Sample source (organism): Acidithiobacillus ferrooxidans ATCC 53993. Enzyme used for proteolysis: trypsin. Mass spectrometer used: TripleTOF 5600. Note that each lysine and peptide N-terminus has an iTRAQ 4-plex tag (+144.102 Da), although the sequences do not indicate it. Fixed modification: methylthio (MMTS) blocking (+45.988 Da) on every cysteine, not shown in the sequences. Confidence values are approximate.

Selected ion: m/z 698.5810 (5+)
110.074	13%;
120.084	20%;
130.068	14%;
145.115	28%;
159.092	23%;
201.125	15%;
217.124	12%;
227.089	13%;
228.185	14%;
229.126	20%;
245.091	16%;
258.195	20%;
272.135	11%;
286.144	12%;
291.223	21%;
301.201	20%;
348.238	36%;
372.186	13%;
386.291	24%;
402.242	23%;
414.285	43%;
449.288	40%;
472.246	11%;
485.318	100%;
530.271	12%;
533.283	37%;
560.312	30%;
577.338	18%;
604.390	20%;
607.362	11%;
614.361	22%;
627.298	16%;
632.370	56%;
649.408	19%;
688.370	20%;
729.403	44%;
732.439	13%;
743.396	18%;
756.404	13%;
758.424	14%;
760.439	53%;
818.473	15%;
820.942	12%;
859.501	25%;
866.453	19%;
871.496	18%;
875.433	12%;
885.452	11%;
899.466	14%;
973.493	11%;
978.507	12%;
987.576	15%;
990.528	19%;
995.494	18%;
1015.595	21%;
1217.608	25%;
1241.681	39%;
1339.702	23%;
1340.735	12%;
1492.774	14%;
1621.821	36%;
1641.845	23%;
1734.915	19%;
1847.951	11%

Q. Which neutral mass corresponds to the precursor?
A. 3487.869 Da, i.e. (m/z − 1.00728) × 5.

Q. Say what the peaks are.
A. y3 (402.242), y4 (533.283), y6 (729.403), y7 (866.453), y8 (995.494), y12 (1492.774), y13 (1621.821), y14 (1734.915), b1 (258.195), b4 (614.361), b5 (743.396), b6 (1015.595), b8 (1241.681), b9 (1340.735), b11 (1641.845), y2-17 (272.135), y16-17^2 (973.493), b14-17^2 (990.528), H immonium (110.074), W immonium (159.092)

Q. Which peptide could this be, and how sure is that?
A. {"LVEQEKPEVWDILEEVIREHPVMLNR": "98%"}

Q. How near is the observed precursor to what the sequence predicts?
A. Calc. m/z 698.5821, error -1.6 ppm.